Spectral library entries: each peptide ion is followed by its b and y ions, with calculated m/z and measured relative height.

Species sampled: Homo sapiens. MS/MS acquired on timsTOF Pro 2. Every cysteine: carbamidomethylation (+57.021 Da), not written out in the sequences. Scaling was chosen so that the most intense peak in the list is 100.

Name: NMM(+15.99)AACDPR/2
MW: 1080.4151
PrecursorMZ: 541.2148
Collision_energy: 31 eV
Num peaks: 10
246.091 26 b2
272.172 100 y2
387.199 3 y3
393.126 6 b3
464.163 7 b4
535.200 10 b5
547.229 14 y4
618.266 15 y5
689.304 47 y6
836.339 13 y7

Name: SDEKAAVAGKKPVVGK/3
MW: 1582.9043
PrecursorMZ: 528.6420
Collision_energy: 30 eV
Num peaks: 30
203.066 18 b2
204.134 60 y2
250.166 30 y5++
303.203 82 y3
332.109 51 b3
351.177 8 b7++
402.271 8 y4
406.771 65 y8++
442.290 40 y9++
460.204 18 b4
491.824 18 y10++
499.324 66 y5
527.343 19 y11++
531.241 8 b5
543.301 47 b11++
562.861 26 y12++
602.278 38 b6
626.909 18 y13++
627.419 100 y6
641.362 38 b13++
690.896 10 b14++
691.430 51 y14++
701.346 16 b7
719.407 18 b15++
755.514 10 y7
812.535 19 y8
829.405 8 b9
883.572 8 y9
957.500 9 b10
1124.715 20 y12

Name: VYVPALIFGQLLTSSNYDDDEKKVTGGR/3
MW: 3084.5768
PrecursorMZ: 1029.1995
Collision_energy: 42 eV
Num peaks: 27
263.139 58 b2
362.207 100 b3
390.210 37 y4
459.260 23 b4
495.272 40 y9++
530.297 21 b5
552.786 20 y10++
610.299 40 y11++
617.373 34 y6
643.381 54 b6
756.465 42 b7
792.368 22 y14++
835.884 9 y15++
874.510 12 y8
903.534 23 b8
942.950 19 y17++
999.492 24 y18++
1104.564 13 y10
1165.567 22 y21++
1201.698 20 b11
1222.109 20 y22++
1278.651 9 y23++
1314.169 20 y24++
1362.696 35 y25++
1412.230 50 y26++
1493.761 9 y27++
1583.730 33 y14

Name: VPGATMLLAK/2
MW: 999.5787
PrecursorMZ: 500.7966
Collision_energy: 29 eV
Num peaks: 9
331.234 91 y3
426.235 67 b5
444.318 54 y4
575.359 23 y5
676.406 100 y6
747.443 20 y7
783.443 39 b8
804.465 93 y8
901.518 14 y9

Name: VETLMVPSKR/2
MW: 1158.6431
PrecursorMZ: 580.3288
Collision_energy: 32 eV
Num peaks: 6
229.118 93 b2
487.299 100 y4
586.367 64 y5
717.408 77 y6
770.412 62 b7
931.539 80 y8

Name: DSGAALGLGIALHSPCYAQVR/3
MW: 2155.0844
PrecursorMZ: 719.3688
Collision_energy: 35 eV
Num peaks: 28
260.088 21 b3
331.125 57 b4
402.162 42 b5
402.246 7 y3
447.219 31 y7++
473.283 14 y4
515.246 14 b6
559.264 47 y9++
572.267 79 b7
615.806 18 y10++
636.346 7 y5
651.325 18 y11++
736.377 41 y13++
792.919 19 y14++
796.377 7 y6
821.430 100 y15++
855.457 19 b10
877.930 31 b18++
877.972 38 y16++
893.430 63 y7
913.491 39 y17++
949.009 7 y18++
977.520 16 y19++
980.462 38 y8
1117.521 36 y9
1230.605 28 y10
1301.642 18 y11
1471.747 14 y13

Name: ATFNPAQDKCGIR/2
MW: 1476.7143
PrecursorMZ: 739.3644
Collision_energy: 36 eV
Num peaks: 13
320.160 40 b3
345.224 53 y3
434.203 72 b4
602.293 21 b6
633.350 74 y5
730.352 18 b7
748.377 42 y6
845.379 60 b8
876.436 54 y7
947.473 49 y8
973.474 65 b9
1044.526 100 y9
1190.526 18 b11

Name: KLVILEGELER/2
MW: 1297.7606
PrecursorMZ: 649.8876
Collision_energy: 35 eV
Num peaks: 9
341.255 52 b3
454.339 58 b4
567.423 59 b5
603.310 62 y5
732.352 74 y6
845.436 80 y7
958.520 57 y8
1057.589 100 y9
1170.673 44 y10

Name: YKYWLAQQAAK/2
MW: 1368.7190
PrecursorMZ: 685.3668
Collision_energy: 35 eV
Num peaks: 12
292.166 25 b2
417.246 23 y4
455.229 59 b3
545.304 54 y5
616.341 67 y6
729.425 52 y7
754.392 12 b5
915.505 87 y8
953.488 27 b7
1078.568 100 y9
1081.547 11 b8
1223.621 47 b10

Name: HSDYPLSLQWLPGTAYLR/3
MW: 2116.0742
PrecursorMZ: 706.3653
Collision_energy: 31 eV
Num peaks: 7
503.188 33 b4
614.293 67 b10++
623.351 29 y5
713.325 14 b6
777.425 100 y7
1041.500 52 b9
1076.589 85 y9

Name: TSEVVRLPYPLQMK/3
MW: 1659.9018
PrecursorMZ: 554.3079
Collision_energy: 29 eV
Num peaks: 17
278.153 8 y2
318.130 43 b3
336.687 10 b6++
406.212 19 y3
417.198 22 b4
519.296 8 y4
616.349 23 y5
622.863 53 y10++
628.356 26 b11++
672.367 19 b6
672.397 58 y11++
736.918 100 y12++
779.412 34 y6
780.434 50 y13++
785.452 60 b7
876.465 43 y7
1244.718 8 y10